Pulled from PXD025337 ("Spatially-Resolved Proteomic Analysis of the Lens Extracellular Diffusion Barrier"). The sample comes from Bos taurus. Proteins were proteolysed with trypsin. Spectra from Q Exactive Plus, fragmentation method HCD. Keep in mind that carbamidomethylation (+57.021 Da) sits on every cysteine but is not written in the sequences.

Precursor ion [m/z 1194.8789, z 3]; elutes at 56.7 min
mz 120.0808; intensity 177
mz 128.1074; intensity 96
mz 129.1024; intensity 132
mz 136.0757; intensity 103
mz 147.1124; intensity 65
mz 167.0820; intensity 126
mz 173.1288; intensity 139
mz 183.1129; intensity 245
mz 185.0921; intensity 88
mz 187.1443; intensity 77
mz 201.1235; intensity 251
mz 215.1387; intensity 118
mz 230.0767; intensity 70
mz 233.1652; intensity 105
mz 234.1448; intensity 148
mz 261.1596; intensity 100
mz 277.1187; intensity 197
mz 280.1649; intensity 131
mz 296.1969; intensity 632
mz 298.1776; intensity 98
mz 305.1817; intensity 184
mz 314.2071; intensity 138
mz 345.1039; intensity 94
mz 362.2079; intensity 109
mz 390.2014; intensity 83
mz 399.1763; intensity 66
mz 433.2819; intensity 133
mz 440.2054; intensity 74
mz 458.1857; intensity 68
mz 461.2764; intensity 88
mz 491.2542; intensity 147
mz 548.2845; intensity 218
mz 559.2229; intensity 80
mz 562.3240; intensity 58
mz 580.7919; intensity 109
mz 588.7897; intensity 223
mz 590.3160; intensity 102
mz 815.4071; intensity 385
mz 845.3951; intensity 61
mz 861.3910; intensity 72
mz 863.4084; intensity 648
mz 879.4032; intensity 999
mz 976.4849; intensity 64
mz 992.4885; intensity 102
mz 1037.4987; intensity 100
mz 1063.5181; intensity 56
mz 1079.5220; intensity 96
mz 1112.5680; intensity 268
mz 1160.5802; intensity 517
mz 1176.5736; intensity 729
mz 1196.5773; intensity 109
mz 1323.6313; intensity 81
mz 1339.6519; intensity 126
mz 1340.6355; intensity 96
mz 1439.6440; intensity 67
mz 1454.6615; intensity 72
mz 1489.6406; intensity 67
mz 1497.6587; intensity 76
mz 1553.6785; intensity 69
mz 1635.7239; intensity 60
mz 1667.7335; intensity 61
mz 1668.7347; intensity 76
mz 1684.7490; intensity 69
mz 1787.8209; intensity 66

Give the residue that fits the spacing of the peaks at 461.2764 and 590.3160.
They sit 129.0396 apart, and that matches glutamate (E) (residue mass 129.0426).

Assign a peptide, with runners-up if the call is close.
1. VTLFEGENFQGCKFELNDDYPSLPSM(ox)GWASK (confident, 99%)

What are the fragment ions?
mz,ion
147.11,y1
234.14,y2
305.18,y3
548.28,y5
879.40,y8
440.21,y8^2+
992.49,y9
1079.52,y10
1176.57,y11
588.79,y11^2+
1454.66,y13
201.12,b2
314.21,b3
461.28,b4
590.32,b5
1037.50,b9
129.10,y1-H2O
815.41,y8-CH4SO
861.39,y8-H2O
1112.57,y11-CH4SO
183.11,b2-H2O
296.20,b3-H2O
173.13,a2
433.28,a4
562.32,a5
167.08,internal PS-H2O
185.09,internal PS
187.14,internal TL-CO
215.14,internal TL
230.08,internal ND
233.17,internal LF-CO
261.16,internal LF
277.12,internal FE
280.16,internal PSL-H2O
298.18,internal PSL
345.10,internal NDD
362.21,internal TLF
390.20,internal LFE
458.19,internal LNDD
491.25,internal TLFE
120.08,imm(F)
136.08,imm(Y)

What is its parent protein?
Beta-crystallin A2 (CRYBA2, P26444), residues 108 to 138.

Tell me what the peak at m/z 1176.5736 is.
The ion observed at m/z 1176.5736 is y11. It represents the last 11 residues (PSLPSMGWASK), charge 1+.

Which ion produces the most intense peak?
Assignment for m/z 879.4032: y8, i.e. the last 8 residues (PSMGWASK), charge 1+.